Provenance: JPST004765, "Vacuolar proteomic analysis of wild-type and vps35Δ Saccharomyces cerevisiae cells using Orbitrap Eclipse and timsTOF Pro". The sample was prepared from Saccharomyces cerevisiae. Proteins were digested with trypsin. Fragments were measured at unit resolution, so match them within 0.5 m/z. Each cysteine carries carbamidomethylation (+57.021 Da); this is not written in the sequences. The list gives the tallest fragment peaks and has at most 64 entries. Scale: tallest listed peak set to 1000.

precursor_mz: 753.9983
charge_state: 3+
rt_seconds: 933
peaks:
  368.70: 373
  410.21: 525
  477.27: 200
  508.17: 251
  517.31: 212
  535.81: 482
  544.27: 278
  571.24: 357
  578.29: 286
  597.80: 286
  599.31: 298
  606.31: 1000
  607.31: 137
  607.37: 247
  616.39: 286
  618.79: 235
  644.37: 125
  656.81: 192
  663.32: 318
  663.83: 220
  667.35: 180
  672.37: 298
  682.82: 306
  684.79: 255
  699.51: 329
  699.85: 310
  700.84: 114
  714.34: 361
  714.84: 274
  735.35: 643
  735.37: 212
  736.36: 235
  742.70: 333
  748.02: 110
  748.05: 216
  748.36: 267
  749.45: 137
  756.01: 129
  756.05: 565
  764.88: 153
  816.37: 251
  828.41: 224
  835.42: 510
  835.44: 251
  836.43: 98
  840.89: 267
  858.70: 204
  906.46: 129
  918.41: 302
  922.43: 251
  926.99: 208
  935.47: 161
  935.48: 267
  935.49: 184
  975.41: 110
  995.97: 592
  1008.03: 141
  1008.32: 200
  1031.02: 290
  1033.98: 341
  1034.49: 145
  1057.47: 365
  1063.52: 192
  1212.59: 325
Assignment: GNVGDTKDEFFDTVEESDQK
Match confidence: 90%
Elemental formula: C95H142N24O40
Monoisotopic mass: 2258.9815 Da
Bonds covered: 8 of 19
Protein's organism: Saccharomyces cerevisiae
Order not shown by the fragments: G1-T6, D8-F10, F11-D12, T13-V14, S17-Q19
Explained peaks:
y4 477.27
y5 606.31
y6 735.35
y8 935.48
y10^2 599.31
b6 544.27
b7 672.37
b10 1063.52
b12^2 663.32
b19^2 1057.47
y7-18 816.37
b17-18^2 926.99
parent-18^3 748.36
y5 M+1 607.31